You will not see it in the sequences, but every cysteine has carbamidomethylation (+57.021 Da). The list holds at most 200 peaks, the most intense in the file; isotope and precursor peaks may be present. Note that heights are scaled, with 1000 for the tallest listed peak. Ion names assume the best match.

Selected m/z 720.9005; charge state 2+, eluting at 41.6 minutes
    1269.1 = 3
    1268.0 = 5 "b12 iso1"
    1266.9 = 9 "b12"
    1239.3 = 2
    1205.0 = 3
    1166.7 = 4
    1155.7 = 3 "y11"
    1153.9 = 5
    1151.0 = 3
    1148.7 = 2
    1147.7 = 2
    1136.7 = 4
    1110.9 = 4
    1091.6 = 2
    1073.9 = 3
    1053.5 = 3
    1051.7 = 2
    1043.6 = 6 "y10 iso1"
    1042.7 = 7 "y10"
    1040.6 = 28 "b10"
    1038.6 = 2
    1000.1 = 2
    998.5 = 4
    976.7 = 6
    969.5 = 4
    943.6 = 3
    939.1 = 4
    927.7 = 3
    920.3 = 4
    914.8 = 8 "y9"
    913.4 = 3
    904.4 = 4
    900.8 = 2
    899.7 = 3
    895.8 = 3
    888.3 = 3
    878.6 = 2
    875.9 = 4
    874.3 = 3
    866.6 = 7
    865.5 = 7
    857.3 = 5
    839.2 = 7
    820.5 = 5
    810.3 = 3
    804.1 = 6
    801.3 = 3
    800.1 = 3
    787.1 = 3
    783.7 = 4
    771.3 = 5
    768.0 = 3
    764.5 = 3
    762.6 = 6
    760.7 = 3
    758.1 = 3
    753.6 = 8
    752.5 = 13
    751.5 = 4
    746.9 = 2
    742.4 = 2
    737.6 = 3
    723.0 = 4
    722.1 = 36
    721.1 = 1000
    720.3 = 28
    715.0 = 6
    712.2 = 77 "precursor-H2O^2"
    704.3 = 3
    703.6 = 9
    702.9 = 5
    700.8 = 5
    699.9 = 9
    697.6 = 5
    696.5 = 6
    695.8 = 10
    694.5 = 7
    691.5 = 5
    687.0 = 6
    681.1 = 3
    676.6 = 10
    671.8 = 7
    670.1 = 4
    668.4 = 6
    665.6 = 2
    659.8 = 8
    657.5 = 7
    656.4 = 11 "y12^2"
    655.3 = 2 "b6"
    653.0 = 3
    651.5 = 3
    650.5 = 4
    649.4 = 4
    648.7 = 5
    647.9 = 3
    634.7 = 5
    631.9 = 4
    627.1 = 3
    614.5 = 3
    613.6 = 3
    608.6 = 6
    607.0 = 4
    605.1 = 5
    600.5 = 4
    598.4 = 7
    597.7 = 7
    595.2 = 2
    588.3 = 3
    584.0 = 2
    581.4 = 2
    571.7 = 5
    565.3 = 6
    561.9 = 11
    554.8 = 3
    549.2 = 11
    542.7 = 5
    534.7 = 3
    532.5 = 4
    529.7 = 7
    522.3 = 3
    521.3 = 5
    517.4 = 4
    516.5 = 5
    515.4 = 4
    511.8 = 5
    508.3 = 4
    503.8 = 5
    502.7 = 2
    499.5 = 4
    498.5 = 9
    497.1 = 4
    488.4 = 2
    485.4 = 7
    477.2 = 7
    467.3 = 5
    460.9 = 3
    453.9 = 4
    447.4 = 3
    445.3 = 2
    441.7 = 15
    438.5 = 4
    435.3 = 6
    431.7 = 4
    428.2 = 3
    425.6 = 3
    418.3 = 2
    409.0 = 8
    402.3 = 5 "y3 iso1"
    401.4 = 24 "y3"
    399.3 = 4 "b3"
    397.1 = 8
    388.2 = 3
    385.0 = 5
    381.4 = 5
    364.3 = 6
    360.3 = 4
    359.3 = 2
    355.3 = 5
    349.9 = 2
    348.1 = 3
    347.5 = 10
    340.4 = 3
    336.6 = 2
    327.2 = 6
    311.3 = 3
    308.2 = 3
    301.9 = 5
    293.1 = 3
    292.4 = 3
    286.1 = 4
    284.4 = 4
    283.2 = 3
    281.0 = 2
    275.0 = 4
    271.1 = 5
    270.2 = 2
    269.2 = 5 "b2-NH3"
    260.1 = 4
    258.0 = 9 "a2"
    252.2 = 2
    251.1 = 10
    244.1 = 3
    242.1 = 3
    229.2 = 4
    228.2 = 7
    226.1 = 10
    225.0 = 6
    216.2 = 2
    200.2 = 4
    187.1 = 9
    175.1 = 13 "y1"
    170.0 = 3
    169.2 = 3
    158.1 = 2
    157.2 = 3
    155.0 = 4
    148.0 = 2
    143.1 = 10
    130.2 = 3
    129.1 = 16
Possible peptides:
1. ERLQGAAAQDLLR, probability 99%
Mods: none
Calculated monoisotopic mass: 1439.7845 Da
Backbone bonds with an ion: 7 of 12
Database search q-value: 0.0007
From protein: ATP synthase subunit b 1 (atpF1, A9VYW7)
Protein positions: 138-150
Observed mass: 1439.786 Da
Order taken from the database: G5-A6, A7-D10

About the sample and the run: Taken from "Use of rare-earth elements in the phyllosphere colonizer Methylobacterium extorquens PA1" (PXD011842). Sampled organism(s): Methylorubrum extorquens PA1. Sample details: strain: PA1; material: bacterial cells. Digestion: trypsin. How were the spectra acquired? On Orbitrap Fusion, using HCD. Fragment m/z values are accurate only to about 0.5.